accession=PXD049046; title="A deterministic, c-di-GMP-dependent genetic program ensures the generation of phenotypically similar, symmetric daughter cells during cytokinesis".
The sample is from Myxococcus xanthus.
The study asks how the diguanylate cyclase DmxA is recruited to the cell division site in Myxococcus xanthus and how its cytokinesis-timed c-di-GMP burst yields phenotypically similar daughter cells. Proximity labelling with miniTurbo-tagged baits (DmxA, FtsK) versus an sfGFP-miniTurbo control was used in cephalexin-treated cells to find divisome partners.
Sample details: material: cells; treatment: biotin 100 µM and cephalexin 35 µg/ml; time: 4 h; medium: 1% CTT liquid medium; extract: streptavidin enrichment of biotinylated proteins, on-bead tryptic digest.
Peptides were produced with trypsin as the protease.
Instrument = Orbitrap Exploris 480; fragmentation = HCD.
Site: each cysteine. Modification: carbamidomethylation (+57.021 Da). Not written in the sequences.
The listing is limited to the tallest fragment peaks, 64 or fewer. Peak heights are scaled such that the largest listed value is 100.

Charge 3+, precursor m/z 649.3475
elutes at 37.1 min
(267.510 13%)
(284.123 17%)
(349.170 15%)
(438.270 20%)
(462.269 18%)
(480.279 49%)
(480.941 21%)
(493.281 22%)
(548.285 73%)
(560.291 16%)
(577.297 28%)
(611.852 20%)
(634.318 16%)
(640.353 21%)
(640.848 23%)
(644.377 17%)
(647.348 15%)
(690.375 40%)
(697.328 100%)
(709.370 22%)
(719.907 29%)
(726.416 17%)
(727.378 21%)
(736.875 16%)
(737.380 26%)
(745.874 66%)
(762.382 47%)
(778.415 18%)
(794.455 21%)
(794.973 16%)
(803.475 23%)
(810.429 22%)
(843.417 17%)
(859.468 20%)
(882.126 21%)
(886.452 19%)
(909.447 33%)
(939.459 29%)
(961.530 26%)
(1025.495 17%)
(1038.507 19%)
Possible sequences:
- ALATVPGEVM[+15.9949]GTLLDVTSR - 90%
Mods: oxidation on M10
Formula: C83H144N22O29S
Theoretical neutral mass: 1945.0190 Da
Matched intensity: 26%
Bonds covered: 6 of 18
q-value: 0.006
From protein: histidine kinase (BHS09_03080, A0AAE6FW30)
Location: 140-158
Taxon: Myxococcus xanthus
Order taken from the database: A1-V5, P6-M10, G11-T12, V16-R19
Peak labels: 284.123 int PGE, 438.270 b5-H2O, 462.269 y4, 577.297 y5, 690.375 y6, 736.875 y14-H2O²⁺, 737.380 y14-NH3²⁺, 745.874 y14²⁺, 803.475 y7, 961.530 y9
Further peaks fit a co-eluting peptide: EHLLFSPDVFDVPEFR, 3+, precursor 649.66. Ions: 493.281 b4, 548.285 y4, 647.348 y5, 727.378 b6, 762.382 y6, 909.447 y7, 939.459 b8